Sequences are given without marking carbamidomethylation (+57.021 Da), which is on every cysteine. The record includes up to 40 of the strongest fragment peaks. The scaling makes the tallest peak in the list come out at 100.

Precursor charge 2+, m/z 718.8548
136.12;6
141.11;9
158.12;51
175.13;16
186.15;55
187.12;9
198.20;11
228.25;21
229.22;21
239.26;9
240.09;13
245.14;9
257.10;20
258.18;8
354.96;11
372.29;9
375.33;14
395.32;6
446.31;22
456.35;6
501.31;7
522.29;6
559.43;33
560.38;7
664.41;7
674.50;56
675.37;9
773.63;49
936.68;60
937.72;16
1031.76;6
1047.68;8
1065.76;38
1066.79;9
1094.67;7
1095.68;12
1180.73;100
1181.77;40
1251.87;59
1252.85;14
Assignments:
175.13: y1
375.33: y3
446.31: y4
559.43: y5
674.50: y6
773.63: y7
936.68: y8
1065.76: y9
1180.73: y10
1251.87: y11
186.15: b2
257.10: b3
372.29: b4
501.31: b5
664.41: b6
1047.68: y9-H2O
239.26: b3-H2O
240.09: b3-NH3
158.12: a2
136.12: imm. Y
560.38: y5 isotope
675.37: y6 isotope
937.72: y8 isotope
1066.79: y9 isotope
1181.77: y10 isotope
1252.85: y11 isotope
Peptide matches: {"NAADEYVDLASIR": "99%"}
Mods: none; Elemental formula: C61H97N17O23; Monoisotopic mass: 1435.6943 Da; Error: +0.5 ppm; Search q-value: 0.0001; Source protein: NYN domain-containing protein (DR_1997, Q9RSX3); Position in protein: 210-222; Protein's organism: Deinococcus radiodurans; Precursor neutral mass: 1435.695 Da; Residues the ladder does not order: N1-A2, S11-I12

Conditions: The enzyme used for digestion was trypsin. The peptide ions were fragmented by HCD. MS2 resolution: low (0.5 m/z tolerance).